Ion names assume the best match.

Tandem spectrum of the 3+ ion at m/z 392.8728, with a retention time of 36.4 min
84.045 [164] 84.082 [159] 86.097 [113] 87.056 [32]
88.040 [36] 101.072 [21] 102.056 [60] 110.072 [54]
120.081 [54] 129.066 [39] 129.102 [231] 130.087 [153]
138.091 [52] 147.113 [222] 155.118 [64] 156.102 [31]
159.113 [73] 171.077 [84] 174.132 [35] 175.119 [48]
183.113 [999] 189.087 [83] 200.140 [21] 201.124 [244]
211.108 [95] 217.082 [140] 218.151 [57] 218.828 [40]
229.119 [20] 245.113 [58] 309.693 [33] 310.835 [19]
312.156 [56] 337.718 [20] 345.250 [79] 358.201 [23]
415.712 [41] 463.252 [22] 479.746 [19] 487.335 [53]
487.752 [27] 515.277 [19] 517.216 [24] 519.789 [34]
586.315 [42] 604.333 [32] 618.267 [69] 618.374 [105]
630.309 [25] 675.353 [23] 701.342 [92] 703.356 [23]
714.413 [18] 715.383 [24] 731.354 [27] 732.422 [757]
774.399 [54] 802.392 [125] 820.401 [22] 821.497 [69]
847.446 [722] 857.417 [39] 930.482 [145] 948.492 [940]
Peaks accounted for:
147.113	y1
218.151	y2
487.335	y4
618.374	y5
309.693	y5^2
732.422	y6
847.446	y7
948.492	y8
229.119	b2
129.102	y1-18
130.087	y1-17
200.140	y2-18
715.383	y6-17
358.201	y6-17^2
415.712	y7-17^2
930.482	y8-18
515.277	y9-18^2
211.108	b2-18
312.156	b3-18
102.056	a1
201.124	a2
189.087	internal TD-28
217.082	internal TD
517.216	internal DNMR
84.045	imm. E-18
84.082	imm. K-17
86.097	imm. L/I
87.056	imm. N
88.040	imm. D
Ranked matches:
* EVTDNMRIAK - secure, 99%
Calculated mass: 1175.5969 Da
Mass error: -0.2 ppm
Backbone bonds with an ion: 7 of 9
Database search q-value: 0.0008
Source protein: Retinaldehyde dehydrogenase 3 (ALDH1A3, P47895)
Organism: Homo sapiens
Neutral mass: 1175.597 Da

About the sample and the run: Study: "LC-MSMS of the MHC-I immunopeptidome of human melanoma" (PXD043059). In terms of species, the sample is from Homo sapiens. The sample: extract: MHC class I immunoprecipitated peptides. Undigested sample; no protease applied. The instrument used was orbitrap.